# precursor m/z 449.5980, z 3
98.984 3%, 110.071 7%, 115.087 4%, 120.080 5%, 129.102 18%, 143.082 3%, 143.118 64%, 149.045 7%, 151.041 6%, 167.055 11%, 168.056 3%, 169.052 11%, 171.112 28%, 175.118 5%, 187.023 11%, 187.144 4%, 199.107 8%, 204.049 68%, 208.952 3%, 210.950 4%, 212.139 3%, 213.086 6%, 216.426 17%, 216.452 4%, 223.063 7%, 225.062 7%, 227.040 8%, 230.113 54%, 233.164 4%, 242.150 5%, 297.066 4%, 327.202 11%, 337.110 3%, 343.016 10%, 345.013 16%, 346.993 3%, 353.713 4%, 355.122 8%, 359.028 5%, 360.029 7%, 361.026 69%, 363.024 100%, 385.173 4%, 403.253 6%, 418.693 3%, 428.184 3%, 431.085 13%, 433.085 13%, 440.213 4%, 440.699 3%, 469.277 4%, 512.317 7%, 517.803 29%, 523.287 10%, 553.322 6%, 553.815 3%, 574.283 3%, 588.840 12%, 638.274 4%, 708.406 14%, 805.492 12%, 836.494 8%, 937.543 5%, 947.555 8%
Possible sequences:
1) AVAAPTKGKPPVPN [very strong]
Molecular formula: C61H103N17O17; Precursor mass error: +0.3 ppm; Matched intensity: 33%; Cleavages seen: 8 of 13; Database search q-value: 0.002; Organism: Mus musculus; Stretches of unproven order: A1-V2, G8-K9, P10-V12, P13-N14
Matched peaks: 143.12 a2, 171.11 b2, 213.09 y2-NH3, 230.11 y2, 242.15 b3, 327.20 int(PTK), 469.28 y9++, 512.32 int(PTKGK), 517.80 y10++, 523.29 y5, 553.32 y11++, 588.84 y12++, 708.41 y7, 836.49 y8, 937.54 y9

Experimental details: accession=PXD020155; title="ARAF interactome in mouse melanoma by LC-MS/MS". Material from Mus musculus was analysed. Recorded for this sample: strain: NRAS-mutated mouse melanoma cells; material: cultured melanoma cells; medium: HAM F-12 with 10% fetal bovine serum; extract: anti-ARAF immunoprecipitation, on-bead tryptic digest. The protein sample was treated with trypsin for digestion. Instrument: Q Exactive HF-X; fragmentation: HCD.